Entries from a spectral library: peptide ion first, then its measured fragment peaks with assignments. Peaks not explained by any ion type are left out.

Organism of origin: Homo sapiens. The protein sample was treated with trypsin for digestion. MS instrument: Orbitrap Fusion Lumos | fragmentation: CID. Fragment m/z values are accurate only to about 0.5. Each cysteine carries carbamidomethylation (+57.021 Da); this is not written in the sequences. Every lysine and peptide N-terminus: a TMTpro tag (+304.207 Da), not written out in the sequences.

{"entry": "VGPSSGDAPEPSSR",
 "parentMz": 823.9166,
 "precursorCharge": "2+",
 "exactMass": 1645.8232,
 "mz_array": [376.3, 404.3, 429.2, 446.3, 447.3, 461.3, 672.3, 673.2, 725.3, 743.4, 744.4, 815.0, 904.5, 905.5, 975.5, 976.6, 1002.4, 1003.5, 1183.7, 1186.5, 1187.7, 1201.6, 1225.7, 1243.6, 1244.6],
 "intensity_array": [6.3, 15.5, 2.7, 23.8, 4.5, 6.5, 7.6, 1.3, 3.4, 100.0, 18.2, 7.9, 91.5, 15.0, 13.4, 2.7, 4.6, 1.7, 2.4, 8.4, 2.2, 30.0, 3.0, 39.3, 10.6],
 "label": ["a1", "b1", "y4-NH3", "y4", "y4 13C", "b2", "y6", "y6 13C", "y7-H2O", "y7", "y7 13C", "p-H2O(2+)", "b7", "b7 13C", "b8", "b8 13C", "y10", "y10 13C", "b10-H2O", "y12", "y12 13C", "b10", "y13-H2O", "y13", "y13 13C"]}
How sure: 0.99

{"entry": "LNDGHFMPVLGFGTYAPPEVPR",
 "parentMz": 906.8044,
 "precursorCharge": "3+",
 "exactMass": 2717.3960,
 "mz_array": [494.9, 560.4, 597.2, 693.6, 694.3, 714.9, 765.5, 766.3, 817.0, 845.9, 928.4, 977.9, 1013.0, 1029.5, 1086.6, 1119.6, 1290.6],
 "intensity_array": [47.9, 100.0, 11.0, 10.5, 65.3, 19.4, 51.3, 11.1, 16.8, 20.1, 17.1, 25.4, 50.2, 10.8, 24.4, 17.2, 17.1],
 "label": ["b6(2+)", "b7(2+)", "y5", "y13-H2O(2+)", "y6", "b10(2+)", "y7", "y7 13C", "b12(2+)", "b13(2+)", "y8", "b15(2+)", "b16(2+)", "y9", "y10", "b7", "y12"]}
How sure: 0.99

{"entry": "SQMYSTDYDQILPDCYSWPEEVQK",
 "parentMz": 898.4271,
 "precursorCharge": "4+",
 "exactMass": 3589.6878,
 "mz_array": [451.3, 517.4, 562.4, 579.4, 580.4, 651.3, 678.5, 762.3, 814.4, 815.3, 818.9, 875.4, 921.5, 978.0, 1002.5, 1033.6, 1035.0, 1117.6, 1118.5, 1263.5, 1264.5, 1280.6, 1281.4, 1636.7, 1749.7, 1750.7],
 "intensity_array": [13.9, 14.3, 6.1, 24.9, 2.7, 5.2, 4.6, 12.9, 12.1, 4.5, 100.0, 51.4, 98.5, 51.1, 3.6, 20.3, 22.3, 7.8, 3.0, 14.9, 7.0, 4.7, 2.6, 4.1, 7.2, 3.1],
 "label": ["y1", "y6(2+)", "y2-NH3", "y2", "y2 13C", "b3", "y3", "b10(2+)", "b4", "b4 13C", "b11(2+)", "b12(2+)", "y12(2+)", "y13(2+)", "b6", "y6", "y14(2+)", "b7", "b7 13C", "b8-NH3", "b8-NH3 13C", "b8", "b8 13C", "b11", "b12", "b12 13C"]}
How sure: 0.99

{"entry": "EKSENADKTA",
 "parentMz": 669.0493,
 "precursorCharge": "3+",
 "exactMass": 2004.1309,
 "mz_array": [434.2, 542.0, 598.9, 606.0, 623.5, 624.4, 634.3, 639.8, 663.2, 692.0, 738.5, 786.5, 809.5, 923.5, 925.5],
 "intensity_array": [8.6, 24.8, 9.7, 15.4, 32.1, 6.9, 10.1, 15.8, 13.2, 56.5, 8.0, 11.4, 5.2, 70.2, 100.0],
 "label": ["b1", "b4(2+)", "b5(2+)", "b8(3+)", "y3", "y3 13C", "b6(2+)", "b9(3+)", "p-H2O(3+)", "b7(2+)", "y4", "y9(2+)", "y5", "y6", "a3"]}
How sure: 0.99